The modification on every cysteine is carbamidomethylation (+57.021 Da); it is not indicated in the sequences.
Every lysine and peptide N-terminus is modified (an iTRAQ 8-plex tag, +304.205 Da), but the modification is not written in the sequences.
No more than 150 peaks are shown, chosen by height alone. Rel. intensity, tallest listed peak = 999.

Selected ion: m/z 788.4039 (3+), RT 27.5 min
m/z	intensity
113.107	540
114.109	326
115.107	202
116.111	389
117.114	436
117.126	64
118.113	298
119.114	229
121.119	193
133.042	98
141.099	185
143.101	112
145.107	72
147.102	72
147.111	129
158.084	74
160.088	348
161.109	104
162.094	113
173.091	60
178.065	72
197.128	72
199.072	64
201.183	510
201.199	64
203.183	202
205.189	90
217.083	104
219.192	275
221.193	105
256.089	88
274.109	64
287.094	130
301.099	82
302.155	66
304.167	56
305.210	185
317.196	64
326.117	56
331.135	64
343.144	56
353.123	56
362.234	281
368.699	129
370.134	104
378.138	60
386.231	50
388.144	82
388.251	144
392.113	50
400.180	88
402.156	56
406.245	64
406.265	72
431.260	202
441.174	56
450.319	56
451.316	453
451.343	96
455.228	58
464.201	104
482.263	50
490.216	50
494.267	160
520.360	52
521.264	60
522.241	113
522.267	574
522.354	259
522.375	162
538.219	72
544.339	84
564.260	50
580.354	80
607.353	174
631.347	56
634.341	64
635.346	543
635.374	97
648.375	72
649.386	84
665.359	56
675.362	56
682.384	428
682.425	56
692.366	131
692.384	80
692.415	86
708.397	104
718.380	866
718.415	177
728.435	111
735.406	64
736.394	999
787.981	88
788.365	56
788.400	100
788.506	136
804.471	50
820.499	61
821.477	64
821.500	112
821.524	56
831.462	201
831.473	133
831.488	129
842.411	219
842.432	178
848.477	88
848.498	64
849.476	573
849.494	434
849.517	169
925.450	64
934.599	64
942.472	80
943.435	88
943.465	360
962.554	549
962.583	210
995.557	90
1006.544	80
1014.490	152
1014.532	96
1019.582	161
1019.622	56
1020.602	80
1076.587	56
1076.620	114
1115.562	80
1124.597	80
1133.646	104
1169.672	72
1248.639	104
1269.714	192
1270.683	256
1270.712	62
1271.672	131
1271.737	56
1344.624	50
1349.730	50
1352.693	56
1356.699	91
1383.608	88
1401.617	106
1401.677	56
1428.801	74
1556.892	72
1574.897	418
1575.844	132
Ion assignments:
  451.32 y1 +K
  522.35 y2 +A
  682.38 y3 +C
  842.41 y4 +C
  943.47 y5 +T
  1014.49 y6 +A
  1115.56 y7 +T
  1344.62 y10 +GGD
  1401.62 y11 +G
  362.23 b1 +G
  522.27 b2 +C
  635.35 b3 +I
  736.39 b4 +T
  849.48 b5 +I
  962.55 b6 +I
  1019.58 b7 +G
  1076.62 b8 +G
  1133.65 b9 +G
  1248.64 b10 +D
  665.36 y3-NH3
  925.45 y5-H2O
  1383.61 y11-H2O
  718.38 b4-H2O
  831.47 b5-H2O
  494.27 a2
  607.35 a3
  708.40 a4
  821.48 a5
  788.40 precursor+++
  173.09 TA internal
  199.07 DT-H2O internal
  217.08 DT internal
  133.04 Imm-C(cam)
  305.21 whole tag
  113.11 reporter
  114.11 reporter
  115.11 reporter
  116.11 reporter
  117.11 reporter
  118.11 reporter
  119.11 reporter
  121.12 reporter
Rank 1: GCITIIGGGDTATCCAK
ID confidence: 99%
Formula: C83[13C]14H167N27[15N]2O32S3; Precursor error: -0.2 ppm; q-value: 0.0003; Neutral mass: 2362.190 Da

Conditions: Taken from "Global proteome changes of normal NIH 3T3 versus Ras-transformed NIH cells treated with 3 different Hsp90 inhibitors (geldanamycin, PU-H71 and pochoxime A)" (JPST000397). The sample comes from Mus musculus. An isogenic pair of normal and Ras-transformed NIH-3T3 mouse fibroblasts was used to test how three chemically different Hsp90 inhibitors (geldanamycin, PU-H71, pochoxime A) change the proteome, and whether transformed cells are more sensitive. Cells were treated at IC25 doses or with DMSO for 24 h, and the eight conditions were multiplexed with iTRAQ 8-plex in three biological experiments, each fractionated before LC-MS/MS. The sample: material: cultured fibroblast cells; time: 24 h treatment; medium: DMEM with 10% fetal bovine serum; mixed in run: normal NIH-3T3 and Ras-transformed NIH-3T3 cells treated with vehicle (DMSO), geldanamycin, PU-H71 or pochoxime A. Protein cleavage by trypsin. The instrument was TripleTOF 5600.